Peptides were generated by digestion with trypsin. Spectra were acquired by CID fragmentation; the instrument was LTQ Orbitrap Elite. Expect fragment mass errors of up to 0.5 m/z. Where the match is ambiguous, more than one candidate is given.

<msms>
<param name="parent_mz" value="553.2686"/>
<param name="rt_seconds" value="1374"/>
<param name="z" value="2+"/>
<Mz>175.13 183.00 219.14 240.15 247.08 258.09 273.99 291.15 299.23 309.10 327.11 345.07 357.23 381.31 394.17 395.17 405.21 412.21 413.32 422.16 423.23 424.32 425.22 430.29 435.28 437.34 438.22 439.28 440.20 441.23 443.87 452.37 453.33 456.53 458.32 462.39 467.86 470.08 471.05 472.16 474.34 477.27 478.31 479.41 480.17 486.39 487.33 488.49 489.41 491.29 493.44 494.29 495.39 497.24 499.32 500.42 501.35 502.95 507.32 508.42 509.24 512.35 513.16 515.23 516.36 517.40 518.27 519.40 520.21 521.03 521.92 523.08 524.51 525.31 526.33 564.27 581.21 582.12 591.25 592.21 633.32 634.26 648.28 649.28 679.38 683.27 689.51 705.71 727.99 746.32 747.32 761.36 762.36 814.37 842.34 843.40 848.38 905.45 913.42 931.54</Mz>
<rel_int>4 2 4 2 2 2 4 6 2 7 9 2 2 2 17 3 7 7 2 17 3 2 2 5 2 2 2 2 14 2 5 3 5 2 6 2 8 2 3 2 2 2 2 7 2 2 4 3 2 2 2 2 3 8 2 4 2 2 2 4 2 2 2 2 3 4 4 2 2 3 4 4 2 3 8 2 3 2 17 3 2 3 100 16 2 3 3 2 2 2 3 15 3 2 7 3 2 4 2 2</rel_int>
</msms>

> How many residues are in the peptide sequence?
It has 11 residues.

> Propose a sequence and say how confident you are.
* EAGSIGGEMVR (99%)

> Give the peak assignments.
175.13 = y1 | 327.11 = b4-H2O | 405.21 = y3 | 440.20 = b5-H2O | 441.23 = b5-H2O isotope | 458.32 = b5 | 497.24 = b6-H2O | 515.23 = b6 | 591.25 = y5 | 592.21 = y5 isotope | 648.28 = y6 | 649.28 = y6 isotope | 683.27 = b8-H2O | 761.36 = y7 | 762.36 = y7 isotope | 905.45 = y9 | 931.54 = b10

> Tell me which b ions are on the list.
b5, b6 and b10.

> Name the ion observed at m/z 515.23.
The m/z 515.23 peak is b6, meaning the first 6 residues (EAGSIG), charge 1+.